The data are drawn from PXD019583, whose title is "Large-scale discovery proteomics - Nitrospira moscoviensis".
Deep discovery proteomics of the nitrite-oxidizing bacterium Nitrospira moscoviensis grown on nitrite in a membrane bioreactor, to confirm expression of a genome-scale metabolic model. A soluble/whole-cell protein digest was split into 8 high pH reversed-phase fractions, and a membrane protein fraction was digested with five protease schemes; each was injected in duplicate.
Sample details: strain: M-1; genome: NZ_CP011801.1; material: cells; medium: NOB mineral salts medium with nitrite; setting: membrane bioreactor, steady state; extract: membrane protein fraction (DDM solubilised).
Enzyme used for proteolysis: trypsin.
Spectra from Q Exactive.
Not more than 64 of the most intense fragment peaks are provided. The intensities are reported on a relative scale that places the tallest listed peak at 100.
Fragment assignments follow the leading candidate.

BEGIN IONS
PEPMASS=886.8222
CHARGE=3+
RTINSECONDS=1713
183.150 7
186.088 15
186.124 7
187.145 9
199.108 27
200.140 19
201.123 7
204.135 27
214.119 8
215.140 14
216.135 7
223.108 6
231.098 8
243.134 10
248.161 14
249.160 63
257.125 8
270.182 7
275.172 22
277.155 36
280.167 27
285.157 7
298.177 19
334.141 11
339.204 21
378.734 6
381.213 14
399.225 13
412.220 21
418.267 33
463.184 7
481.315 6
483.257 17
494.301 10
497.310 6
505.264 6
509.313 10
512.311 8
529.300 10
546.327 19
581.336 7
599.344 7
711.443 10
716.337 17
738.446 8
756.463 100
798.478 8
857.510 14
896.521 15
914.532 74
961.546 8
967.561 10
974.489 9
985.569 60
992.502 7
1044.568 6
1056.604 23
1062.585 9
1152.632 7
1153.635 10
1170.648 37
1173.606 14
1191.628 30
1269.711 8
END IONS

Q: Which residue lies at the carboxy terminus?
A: Lysine [K].

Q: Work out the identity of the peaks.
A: y2+ +TK (248.161), y4+ +GL (418.267), y5+ +Q (546.327), y7+ +PL (756.463), y7++ (378.734), y8+ +T (857.510), y9+ +G (914.532), y10+ +A (985.569), y11+ +A (1056.604), y12+ +N (1170.648), y13+ +V (1269.711), b2+ +AK (200.140), b5+ +PTV (497.310), b5++ (249.160), b7+ +TL (711.443), b8+ +S (798.478), b9+ +Y (961.546), b10+ +T (1062.585), b11+ +E (1191.628), y4-NH3++ (201.123), y5-NH3+ (529.300), y7-H2O+ (738.446), y9-H2O+ (896.521), y10-H2O+ (967.561), y12-H2O+ (1152.632), y12-NH3+ (1153.635), b3-NH3+ (280.167), b4-NH3+ (381.213), b6-NH3+ (581.336), b10-H2O+ (1044.568), b11-H2O+ (1173.606), int(NA) (186.088), int(VN-CO) (186.124), int(TL-CO) (187.145), int(PT) (199.108), int(VN) (214.119), int(TL) (215.140), int(TE) (231.098), int(NAA) (257.125), int(VNA) (285.157), int(PTV) (298.177), int(PLQ) (339.204), int(PTVT) (399.225), int(PTVN) (412.220), int(PTVNA) (483.257), int(PLQGL) (509.313), int(PTVTL) (512.311), int(PTVTLS) (599.344)

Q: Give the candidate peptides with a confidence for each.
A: AKPTVTLSYTEPTVNAAGTPLQGLTK [secure, 99%]

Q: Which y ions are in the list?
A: y2, y4, y5, y7, y8, y9, y10, y11, y12 and y13.

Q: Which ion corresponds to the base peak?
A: The ion y7+ accounts for m/z 756.463: the last 7 residues (PLQGLTK), charge 1+.

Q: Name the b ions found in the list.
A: b2, b5, b7, b8, b9, b10 and b11.